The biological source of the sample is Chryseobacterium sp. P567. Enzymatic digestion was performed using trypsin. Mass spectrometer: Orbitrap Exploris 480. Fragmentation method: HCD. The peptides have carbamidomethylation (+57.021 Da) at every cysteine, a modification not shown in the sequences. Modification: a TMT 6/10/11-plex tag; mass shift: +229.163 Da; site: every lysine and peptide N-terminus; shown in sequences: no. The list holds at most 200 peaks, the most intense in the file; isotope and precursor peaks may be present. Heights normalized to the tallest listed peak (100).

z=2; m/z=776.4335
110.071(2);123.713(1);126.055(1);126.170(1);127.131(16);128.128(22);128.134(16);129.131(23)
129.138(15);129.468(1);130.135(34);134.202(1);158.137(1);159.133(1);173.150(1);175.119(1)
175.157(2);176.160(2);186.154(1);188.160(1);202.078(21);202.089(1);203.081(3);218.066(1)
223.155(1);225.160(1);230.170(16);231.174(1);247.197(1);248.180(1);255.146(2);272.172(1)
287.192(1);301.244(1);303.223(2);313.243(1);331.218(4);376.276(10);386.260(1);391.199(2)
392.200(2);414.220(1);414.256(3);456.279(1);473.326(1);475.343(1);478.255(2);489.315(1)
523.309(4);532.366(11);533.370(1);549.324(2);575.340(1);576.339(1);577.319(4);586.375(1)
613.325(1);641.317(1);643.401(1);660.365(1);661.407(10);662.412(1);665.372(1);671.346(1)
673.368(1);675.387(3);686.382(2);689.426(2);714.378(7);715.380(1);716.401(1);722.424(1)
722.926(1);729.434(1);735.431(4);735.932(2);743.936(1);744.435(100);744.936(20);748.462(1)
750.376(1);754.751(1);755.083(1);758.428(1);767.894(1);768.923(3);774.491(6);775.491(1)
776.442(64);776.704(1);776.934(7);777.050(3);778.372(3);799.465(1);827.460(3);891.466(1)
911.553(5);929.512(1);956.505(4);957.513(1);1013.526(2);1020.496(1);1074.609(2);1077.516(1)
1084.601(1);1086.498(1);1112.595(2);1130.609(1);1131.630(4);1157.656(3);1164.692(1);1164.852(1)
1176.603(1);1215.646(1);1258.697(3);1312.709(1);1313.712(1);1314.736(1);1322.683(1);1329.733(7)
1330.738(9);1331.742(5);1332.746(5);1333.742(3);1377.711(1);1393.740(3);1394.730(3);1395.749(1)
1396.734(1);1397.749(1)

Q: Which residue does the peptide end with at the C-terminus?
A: Lysine [K].

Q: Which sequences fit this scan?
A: TM[Oxidation]YHIEGVK
Confidence: 99%

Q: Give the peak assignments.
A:
ion	m/z
y1	376.276
y2	475.343
y3	532.366
y4	661.407
y5	774.491
y6	911.553
y6^2	456.279
y7	1074.609
b1	331.218
b2	478.255
b3	641.317
b4	778.372
b5	891.466
b6	1020.496
b7	1077.516
b8	1176.603
y4-H2O	643.401
y8-CH4SO	1157.656
b2-CH4SO	414.256
b3-CH4SO	577.319
b4-CH4SO	714.378
b5-CH4SO	827.460
b6-CH4SO	956.505
b7-CH4SO	1013.526
b8-CH4SO	1112.595
a1	303.223
a3	613.325
a4	750.376
parent-CH4SO^2	744.435
immonium H	110.071
whole tag	230.170
reporter	127.131
reporter	128.128
reporter	128.134
reporter	129.131
reporter	129.138
reporter	130.135
whole tag iso1	231.174
y3 iso1	533.370
y4 iso1	662.412
b4-CH4SO iso1	715.380
parent-CH4SO^2 iso1	744.936
y5 iso1	775.491
b6-CH4SO iso1	957.513

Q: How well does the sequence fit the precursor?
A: The m/z should be 776.4339 in theory, so the error is -0.5 ppm.

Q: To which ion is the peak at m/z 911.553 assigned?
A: The m/z 911.553 peak is y6, meaning the last 6 residues (HIEGVK), charge 1+.